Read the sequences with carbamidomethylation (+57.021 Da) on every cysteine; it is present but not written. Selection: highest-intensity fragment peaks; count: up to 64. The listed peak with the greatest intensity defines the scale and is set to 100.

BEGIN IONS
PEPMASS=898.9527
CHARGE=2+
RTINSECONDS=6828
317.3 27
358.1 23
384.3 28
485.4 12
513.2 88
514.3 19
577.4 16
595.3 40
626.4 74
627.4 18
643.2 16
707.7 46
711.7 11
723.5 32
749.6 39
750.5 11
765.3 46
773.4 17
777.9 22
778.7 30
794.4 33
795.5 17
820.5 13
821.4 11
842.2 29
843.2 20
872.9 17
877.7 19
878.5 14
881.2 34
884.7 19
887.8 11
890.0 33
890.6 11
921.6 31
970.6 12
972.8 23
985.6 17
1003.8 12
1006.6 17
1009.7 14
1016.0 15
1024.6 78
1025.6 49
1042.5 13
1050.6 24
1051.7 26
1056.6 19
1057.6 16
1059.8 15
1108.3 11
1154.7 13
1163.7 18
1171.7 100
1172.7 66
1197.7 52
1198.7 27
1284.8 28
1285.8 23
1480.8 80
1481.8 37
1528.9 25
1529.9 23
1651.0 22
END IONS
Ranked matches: {"(+26)-IEDELFETAKYDGIK": "medium"}
Precursor neutral mass: 1795.891 Da
Fragment assignments:
ion	m/z
y3	317.3
b3	384.3
a4	485.4
b4	513.2
b4 isotope	514.3
y5-H2O or y10-H2O++	577.4
y5	595.3
b5	626.4
b5 isotope	627.4
y11++	643.2
y12++	707.7
y6	723.5
y13++	765.3
b6	773.4
y7	794.4
y7 isotope	795.5
parent-H2O++	890.0
b8-H2O	985.6
y9-H2O	1006.6
y9	1024.6
y9 isotope	1025.6
b9-H2O	1056.6
b9-H2O isotope	1057.6
y10-NH3	1154.7
y10	1171.7
y10 isotope	1172.7
y11	1284.8
y11 isotope	1285.8
b12	1480.8
b12 isotope	1481.8
y13	1528.9
y13 isotope	1529.9

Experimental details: Source species: Staphylococcus aureus subsp. aureus str. Newman. Conditions of this sample: strain: Newman; material: cells; medium: chemically defined medium without methionine; treatment: methionine addition after methionine deprivation; dose: 10 mM methionine; time: 240 min after methionine addition; method: Orbitrap Elite, label-free. Proteolysis was carried out with trypsin. The spectra were recorded with CID fragmentation. Fragments were measured at unit resolution, so match them within 0.5 m/z.